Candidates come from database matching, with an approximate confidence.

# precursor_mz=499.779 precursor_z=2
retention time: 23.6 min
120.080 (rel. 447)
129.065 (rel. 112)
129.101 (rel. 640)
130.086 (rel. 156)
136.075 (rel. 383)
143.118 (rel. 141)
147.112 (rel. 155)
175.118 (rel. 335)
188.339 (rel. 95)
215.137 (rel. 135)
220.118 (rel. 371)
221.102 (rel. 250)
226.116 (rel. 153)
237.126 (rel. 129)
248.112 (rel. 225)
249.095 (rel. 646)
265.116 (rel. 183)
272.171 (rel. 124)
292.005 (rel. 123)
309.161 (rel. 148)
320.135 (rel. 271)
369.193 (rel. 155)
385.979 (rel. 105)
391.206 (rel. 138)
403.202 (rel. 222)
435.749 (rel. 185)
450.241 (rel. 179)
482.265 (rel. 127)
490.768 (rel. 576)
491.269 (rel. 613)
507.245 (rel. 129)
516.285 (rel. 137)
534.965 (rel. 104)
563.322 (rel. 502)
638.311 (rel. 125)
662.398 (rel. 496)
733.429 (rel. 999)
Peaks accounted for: imm F = 120.080; y1 = 175.118; b2-H2O = 248.112; b2-NH3 = 249.095; a3 = 309.161; b3-NH3 = 320.135; y7(2+) = 435.749; y3 = 450.241; prec-H2O(2+) = 490.768; prec-NH3(2+) = 491.269; y4 = 563.322; y5 = 662.398; y6 = 733.429
First choice: QHAVLQFR
Assignment confidence: very high
Modified residues: none | Formula: C45H71N15O11 | Theoretical neutral mass: 997.5457 Da | Matched intensity: 56% | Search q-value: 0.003 | Species: Caenorhabditis elegans | Order taken from the database: Q6-F7

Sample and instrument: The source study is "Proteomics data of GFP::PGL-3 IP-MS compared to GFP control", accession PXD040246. Sample: Caenorhabditis elegans. Experimental condition: material: embryos; treatment: heat stress (26 °C); extract: GFP-Trap immunoprecipitation. Enzyme: trypsin. The measurements used Orbitrap Exploris 480 as the mass spectrometer and HCD for fragmentation.